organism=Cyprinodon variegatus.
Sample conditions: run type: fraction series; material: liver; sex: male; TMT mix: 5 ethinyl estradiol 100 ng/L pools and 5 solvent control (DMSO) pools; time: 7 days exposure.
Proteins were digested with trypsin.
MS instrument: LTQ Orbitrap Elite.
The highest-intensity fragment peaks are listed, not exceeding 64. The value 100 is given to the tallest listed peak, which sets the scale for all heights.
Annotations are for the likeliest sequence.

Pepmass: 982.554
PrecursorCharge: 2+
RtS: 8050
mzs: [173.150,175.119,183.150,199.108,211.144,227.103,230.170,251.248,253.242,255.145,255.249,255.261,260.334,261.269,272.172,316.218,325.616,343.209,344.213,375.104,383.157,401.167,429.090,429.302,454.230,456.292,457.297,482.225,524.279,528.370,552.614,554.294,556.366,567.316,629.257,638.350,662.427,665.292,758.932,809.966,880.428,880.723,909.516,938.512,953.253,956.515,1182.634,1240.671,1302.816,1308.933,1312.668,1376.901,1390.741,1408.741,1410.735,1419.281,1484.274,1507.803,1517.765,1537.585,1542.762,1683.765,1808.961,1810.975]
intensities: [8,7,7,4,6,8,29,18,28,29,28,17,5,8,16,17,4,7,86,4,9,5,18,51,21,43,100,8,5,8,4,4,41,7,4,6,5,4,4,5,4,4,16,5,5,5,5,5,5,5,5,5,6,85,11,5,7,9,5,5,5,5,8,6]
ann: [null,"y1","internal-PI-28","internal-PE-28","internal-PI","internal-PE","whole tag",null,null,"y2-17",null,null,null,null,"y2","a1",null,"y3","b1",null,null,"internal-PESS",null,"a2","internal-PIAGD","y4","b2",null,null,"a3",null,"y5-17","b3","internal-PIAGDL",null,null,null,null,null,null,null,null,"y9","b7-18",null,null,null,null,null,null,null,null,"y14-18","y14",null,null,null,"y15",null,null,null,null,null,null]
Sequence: (tmt)-NLVPESSVPIAGDLAPR (confidence 0.99)
Mods: a TMT 6/10/11-plex tag on the N-terminus
Cleavages seen: 8 of 16
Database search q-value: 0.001
Specificity: one end was not made by the enzyme
Order not fixed by the main ion series: P4-V8, P9-D13